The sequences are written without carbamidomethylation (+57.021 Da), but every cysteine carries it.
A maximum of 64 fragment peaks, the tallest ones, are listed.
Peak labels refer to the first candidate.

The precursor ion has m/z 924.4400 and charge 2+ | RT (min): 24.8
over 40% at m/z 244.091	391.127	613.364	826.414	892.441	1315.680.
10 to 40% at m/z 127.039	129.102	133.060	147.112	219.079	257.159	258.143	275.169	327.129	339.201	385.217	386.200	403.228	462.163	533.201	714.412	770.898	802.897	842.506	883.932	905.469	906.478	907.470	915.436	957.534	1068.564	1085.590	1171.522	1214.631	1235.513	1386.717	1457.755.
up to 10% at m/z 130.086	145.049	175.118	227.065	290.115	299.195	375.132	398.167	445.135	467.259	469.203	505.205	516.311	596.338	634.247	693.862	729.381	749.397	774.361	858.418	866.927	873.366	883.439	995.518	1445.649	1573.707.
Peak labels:
- y(5), 613.364
- precursor-64^2, 892.441
- b(2), 244.091
- b(3), 391.127
- y(11), 1315.680
- b(4), 462.163
- y(12), 1386.717
- y(2), 275.169
- y(6), 714.412
- y(2)-17, 258.143
- y(10), 1214.631
- y(7), 842.506
- y(1)-18, 129.102
- b(11), 1235.513
- b(5), 533.201
- y(3)-17, 386.200
- y(9), 1085.590
- y(13), 1457.755
- y(2)-18, 257.159
- y(3)-18, 385.217
- y(8), 957.534
- y(3), 403.228
- b(11)-64, 1171.522
- M[Oxidation]A internal, 219.079
- y(14)^2, 802.897
- y(14)-64^2, 770.898
- b(3)-64, 327.129
- y(1), 147.112
- y(9)-17, 1068.564
- precursor-18^2, 915.436
- PLQ internal, 339.201
- a(5), 505.205
- y(12)^2, 693.862
- y(15)-17^2, 858.418
- y(13)^2, 729.381
- b(4)-17, 445.135
- b(5)-64, 469.203
- y(5)-17, 596.338
- y(4), 516.311
- b(2)-17, 227.065
- y(1)-17, 130.086
- M[Oxidation]AA internal, 290.115
- b(6), 634.247
- y(15)^2, 866.927
- b(13), 1445.649
- b(4)-64, 398.167
- b(14), 1573.707
- PLQQ internal, 467.259
Proposed sequence: DQM[Oxidation]AATEQDKTPLQQK
Est. probability: 99%
Calculated monoisotopic mass: 1846.8731 Da | Share of listed intensity explained: 81% | Precursor neutral mass: 1846.865 Da

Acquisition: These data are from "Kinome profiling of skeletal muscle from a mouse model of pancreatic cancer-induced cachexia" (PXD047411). The sample originates from Mus musculus. The sample: strain: C57BL/6J; material: quadriceps muscle; extract: multiplexed kinase inhibitor bead enrichment. Proteolysis was carried out with trypsin. Acquisition details: instrument Q Exactive HF, fragmentation HCD.